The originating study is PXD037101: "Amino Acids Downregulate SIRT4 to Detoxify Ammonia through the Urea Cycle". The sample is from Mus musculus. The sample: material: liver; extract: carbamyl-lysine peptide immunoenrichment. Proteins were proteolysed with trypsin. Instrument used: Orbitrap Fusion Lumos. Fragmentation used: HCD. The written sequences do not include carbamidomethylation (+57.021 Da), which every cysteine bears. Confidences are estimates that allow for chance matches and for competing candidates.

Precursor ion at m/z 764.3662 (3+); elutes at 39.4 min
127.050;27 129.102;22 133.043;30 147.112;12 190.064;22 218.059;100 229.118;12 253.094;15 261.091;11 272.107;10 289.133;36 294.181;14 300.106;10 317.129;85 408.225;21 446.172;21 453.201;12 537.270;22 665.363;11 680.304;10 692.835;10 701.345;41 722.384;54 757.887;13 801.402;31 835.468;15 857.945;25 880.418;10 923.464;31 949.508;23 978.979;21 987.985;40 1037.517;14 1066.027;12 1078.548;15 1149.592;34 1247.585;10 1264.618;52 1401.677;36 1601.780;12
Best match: CGVEMLSLHDAENIGKENFK
Assignment confidence: 99%
Precursor mass error: +2.0 ppm
Cleavages seen: 19 of 19
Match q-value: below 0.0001
Order not shown by the fragments: none
Labelled peaks: 147.11 y1 | 294.18 y2 | 408.23 y3 | 537.27 y4 | 665.36 y5 | 722.38 y6 | 835.47 y7 | 949.51 y8 | 1078.55 y9 | 1149.59 y10 | 1264.62 y11 | 1401.68 y12 | 701.35 y12++ | 757.89 y13++ | 1601.78 y14 | 801.40 y14++ | 857.95 y15++ | 923.46 y16++ | 987.99 y17++ | 1037.52 y18++ | 1066.03 y19++ | 218.06 b2 | 317.13 b3 | 446.17 b4 | 129.10 y1-H2O | 1247.59 y11-NH3 | 692.84 y12-NH3++ | 978.98 y17-H2O++ | 133.04 a1 | 190.06 a2 | 289.13 a3 | 229.12 VE internal | 253.09 HD internal | 261.09 EM internal